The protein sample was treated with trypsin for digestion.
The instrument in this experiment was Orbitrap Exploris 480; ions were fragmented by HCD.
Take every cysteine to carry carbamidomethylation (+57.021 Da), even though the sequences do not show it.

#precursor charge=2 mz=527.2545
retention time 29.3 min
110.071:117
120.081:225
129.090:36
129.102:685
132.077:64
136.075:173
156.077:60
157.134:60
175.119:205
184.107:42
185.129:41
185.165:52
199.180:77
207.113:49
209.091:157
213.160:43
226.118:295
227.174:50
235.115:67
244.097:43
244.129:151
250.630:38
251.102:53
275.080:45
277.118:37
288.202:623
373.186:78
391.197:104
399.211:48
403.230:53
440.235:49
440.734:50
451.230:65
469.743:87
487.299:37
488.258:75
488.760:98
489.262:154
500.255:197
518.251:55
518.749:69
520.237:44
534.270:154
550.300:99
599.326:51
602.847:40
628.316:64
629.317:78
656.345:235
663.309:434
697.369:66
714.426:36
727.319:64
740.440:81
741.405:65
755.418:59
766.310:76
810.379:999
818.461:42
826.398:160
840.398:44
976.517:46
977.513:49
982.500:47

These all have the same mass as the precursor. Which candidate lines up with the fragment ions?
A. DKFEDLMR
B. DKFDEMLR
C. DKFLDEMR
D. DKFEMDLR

DKFEMDLR, listed as D.

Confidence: high, 99%
Peak identities: 120.081: immonium F, 175.119: y1, 226.118: b2-H2O, 244.129: b2, 277.118: int FE, 288.202: y2, 373.186: b3-H2O, 391.197: b3, 403.230: y3, 469.743: y7++, 518.251: precursor-H2O++, 518.749: precursor-H2O++ isotope, 520.237: b4, 534.270: y4, 663.309: y5, 766.310: b6, 810.379: y6
Looks chimeric with: AIHEVFEVGVTSHR, 3+, precursor 527.61. Ions: 185.129: b2, 399.211: y3, 451.230: b4, 500.255: y4, 550.300: b5, 599.326: y5, 656.345: y6, 697.369: b6, 755.418: y7, 982.500: b9